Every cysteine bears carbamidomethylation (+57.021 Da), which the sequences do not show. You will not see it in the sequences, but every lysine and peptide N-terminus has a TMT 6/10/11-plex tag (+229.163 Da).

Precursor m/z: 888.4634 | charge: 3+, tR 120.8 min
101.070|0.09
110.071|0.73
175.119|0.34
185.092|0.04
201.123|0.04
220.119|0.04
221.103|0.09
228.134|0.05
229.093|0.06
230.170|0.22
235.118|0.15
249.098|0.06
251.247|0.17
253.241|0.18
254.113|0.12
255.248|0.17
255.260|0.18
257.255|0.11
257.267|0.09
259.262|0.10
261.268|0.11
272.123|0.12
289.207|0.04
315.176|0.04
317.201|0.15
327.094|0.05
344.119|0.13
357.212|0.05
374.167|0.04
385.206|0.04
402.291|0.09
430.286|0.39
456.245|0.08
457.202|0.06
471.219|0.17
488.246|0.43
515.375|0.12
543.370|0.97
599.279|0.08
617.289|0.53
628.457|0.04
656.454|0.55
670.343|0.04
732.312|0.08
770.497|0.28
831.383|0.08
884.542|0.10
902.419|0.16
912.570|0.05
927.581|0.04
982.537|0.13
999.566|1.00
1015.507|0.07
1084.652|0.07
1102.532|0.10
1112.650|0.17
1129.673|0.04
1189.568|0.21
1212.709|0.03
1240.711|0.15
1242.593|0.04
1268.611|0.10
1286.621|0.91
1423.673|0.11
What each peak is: 175.119 [y_1 +R]; 488.246 [y_4 +PTD]; 617.289 [y_5 +E]; 732.312 [y_6 +D]; 831.383 [y_7 +V]; 902.419 [y_8 +A]; 1015.507 [y_9 +I]; 1102.532 [y_10 +S]; 1189.568 [y_11 +S]; 1286.621 [y_12 +P]; 1423.673 [y_13 +H]; 317.201 [b_1 +S]; 430.286 [b_2 +L]; 543.370 [b_3 +L]; 656.454 [b_4 +I]; 770.497 [b_5 +N]; 884.542 [b_6 +N]; 999.566 [b_7 +D]; 1112.650 [b_8 +I]; 1240.711 [b_9 +Q]; 374.167 [y_3-17]; 471.219 [y_4-17]; 599.279 [y_5-18]; 1268.611 [y_12-18]; 982.537 [b_7-17]; 289.207 [a_1]; 402.291 [a_2]; 515.375 [a_3]; 628.457 [a_4]; 1084.652 [a_8]; 1212.709 [a_9]; 185.092 [int(PS)]; 201.123 [int(SI)]; 228.134 [int(IN)]; 229.093 [int(NN)]; 235.118 [int(HP)]; 254.113 [int(PSS-18)]; 272.123 [int(PSS)]; 344.119 [int(NND)]; 385.206 [int(PSSI)]; 456.245 [int(PSSIA)]; 457.202 [int(INND)]; 101.070 [immonium Q]; 110.071 [immonium H]; 230.170 [cleaved tag]
Peptide candidates:
  SLLINNDIQHPSSIAVDEPTDR, 99%
Chemical formula: C111[13C]4H188N31[15N]O40 | Calculated monoisotopic mass: 2662.3765 Da | Mass error: -3.1 ppm | Organism: Mytilus galloprovincialis | Measured neutral mass: 2662.368 Da | Residues whose order the peaks leave open: P19-D21

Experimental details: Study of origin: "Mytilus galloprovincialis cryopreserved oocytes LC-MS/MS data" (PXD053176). In terms of species, the sample is from Mytilus galloprovincialis. Recorded for this sample: material: oocytes; multiplexed conditions: seawater control, DMSO 1.5 M, ethylene glycol 1.5 M, each cryoprotectant with flash freezing or monitored slow freezing; fraction: 5. The digest was prepared with trypsin. Instrument = LTQ Orbitrap Elite.